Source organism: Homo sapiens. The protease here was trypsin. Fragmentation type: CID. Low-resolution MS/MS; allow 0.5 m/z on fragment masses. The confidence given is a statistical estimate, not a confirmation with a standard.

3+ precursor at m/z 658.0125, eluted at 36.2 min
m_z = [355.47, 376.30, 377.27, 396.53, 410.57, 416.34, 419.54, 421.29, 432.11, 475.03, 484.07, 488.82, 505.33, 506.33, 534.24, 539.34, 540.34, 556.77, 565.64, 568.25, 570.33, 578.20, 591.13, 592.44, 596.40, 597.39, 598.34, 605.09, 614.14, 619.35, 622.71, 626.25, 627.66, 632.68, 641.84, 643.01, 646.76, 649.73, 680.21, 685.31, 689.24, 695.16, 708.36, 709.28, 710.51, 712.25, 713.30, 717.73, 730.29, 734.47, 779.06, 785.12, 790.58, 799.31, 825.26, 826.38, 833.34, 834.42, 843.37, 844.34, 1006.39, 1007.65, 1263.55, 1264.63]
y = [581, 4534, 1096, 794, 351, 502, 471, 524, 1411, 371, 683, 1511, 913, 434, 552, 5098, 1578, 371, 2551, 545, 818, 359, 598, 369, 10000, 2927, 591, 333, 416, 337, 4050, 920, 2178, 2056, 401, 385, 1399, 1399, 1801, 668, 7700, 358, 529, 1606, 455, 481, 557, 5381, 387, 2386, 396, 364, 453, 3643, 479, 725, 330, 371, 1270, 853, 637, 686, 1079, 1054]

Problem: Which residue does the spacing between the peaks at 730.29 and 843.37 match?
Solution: For a gap of 113.08, the match is leucine or isoleucine (L/I), with residue mass 113.08.

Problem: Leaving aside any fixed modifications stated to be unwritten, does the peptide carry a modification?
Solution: Yes, the peptide has a TMT 6/10/11-plex tag on K16.

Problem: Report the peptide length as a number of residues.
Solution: It contains 16 residues.

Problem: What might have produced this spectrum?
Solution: TANEGGSLLYEQLGYK(tmt) (prob. 99%)

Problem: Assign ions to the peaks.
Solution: y1 at 376.30; y1 isotope at 377.27; y2 at 539.34; y2 isotope at 540.34; y7^2+ at 565.64; b11^2+ at 568.25; y3 at 596.40; y3 isotope at 597.39; b12^2+ at 632.68; b13^2+ at 689.24; b14-H2O^2+ at 708.36; y4 at 709.28; b14^2+ at 717.73; b8 at 730.29; y12^2+ at 779.06; b15^2+ at 799.31; b9-NH3 at 826.38; b9 at 843.37; b9 isotope at 844.34; b10 at 1006.39; b12 at 1263.55; b12 isotope at 1264.63

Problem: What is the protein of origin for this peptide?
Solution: Sodium-coupled neutral amino acid symporter 2 (SLC38A2, Q96QD8), residues 125 to 140.